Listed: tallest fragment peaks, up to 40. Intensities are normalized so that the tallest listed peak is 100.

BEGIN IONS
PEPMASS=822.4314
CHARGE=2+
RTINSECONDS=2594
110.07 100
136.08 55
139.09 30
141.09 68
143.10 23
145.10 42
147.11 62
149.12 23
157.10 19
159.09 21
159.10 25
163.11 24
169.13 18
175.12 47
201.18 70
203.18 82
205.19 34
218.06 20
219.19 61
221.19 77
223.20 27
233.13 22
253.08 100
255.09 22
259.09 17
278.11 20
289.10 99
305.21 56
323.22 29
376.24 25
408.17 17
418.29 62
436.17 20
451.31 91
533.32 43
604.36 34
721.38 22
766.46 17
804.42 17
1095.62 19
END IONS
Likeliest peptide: C[Carbamidomethyl]GAFITLDSVEK[iTRAQ8plex] (99%)
Calculated mass: 1642.8543 Da; Precursor mass error: -3.7 ppm; Share of listed intensity explained: 16%; Protein: Uncharacterized protein (C7M84_022160, A0A3R7PF32); Location: 45-56; Organism: Penaeus vannamei; Precursor neutral mass: 1642.848 Da; Order taken from the database: C1-G2, T6-D8, S9-E11
Labelled peaks: y1 (451.31), y4 (766.46), y7 (1095.62), b2 (218.06), b3 (289.10), b4 (436.17)

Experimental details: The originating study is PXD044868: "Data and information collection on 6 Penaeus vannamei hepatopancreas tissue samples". The sample material stems from Penaeus vannamei. Sample conditions: material: hepatopancreas; treatment: white spot syndrome virus infection; time: 12 h post infection. Enzymatic digestion was performed using trypsin. The experiment used Q Exactive HF as its mass spectrometer.